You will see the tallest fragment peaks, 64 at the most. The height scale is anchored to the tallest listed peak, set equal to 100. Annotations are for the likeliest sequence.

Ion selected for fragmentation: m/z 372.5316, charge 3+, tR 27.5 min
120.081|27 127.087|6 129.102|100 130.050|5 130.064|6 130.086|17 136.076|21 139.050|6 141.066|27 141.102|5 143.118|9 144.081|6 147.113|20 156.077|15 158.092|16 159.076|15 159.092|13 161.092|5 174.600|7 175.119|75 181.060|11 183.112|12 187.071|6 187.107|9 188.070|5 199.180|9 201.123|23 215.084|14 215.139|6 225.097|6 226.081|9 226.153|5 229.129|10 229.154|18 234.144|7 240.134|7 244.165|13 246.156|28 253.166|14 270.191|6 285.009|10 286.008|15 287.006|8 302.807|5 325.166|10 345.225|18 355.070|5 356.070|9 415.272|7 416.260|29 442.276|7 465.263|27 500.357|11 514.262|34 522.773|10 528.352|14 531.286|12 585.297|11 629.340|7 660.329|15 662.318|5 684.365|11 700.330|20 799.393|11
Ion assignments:
mz,ion
175.12,y1+
514.26,y5-NH3+
416.26,y4+
246.16,y2+
465.26,y8++
700.33,b6+
345.23,y3+
158.09,y1-NH3+
660.33,y6+
159.08,a2+
531.29,y5+
585.30,b5+
799.39,y7-NH3+
229.13,y2-NH3+
522.77,y9++
187.07,b2+
Putative peptide: ADLREDAVAR (confidence 95%)
Theoretical neutral mass: 1114.5731 Da | Precursor mass error: -0.1 ppm | Order taken from the database: L3-R4

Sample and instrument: Recorded for this sample: material: conidial surface peptides (trypsin shaving); medium: potato dextrose agar. Digestion enzyme: trypsin. Mass spectrometer used: Q Exactive HF.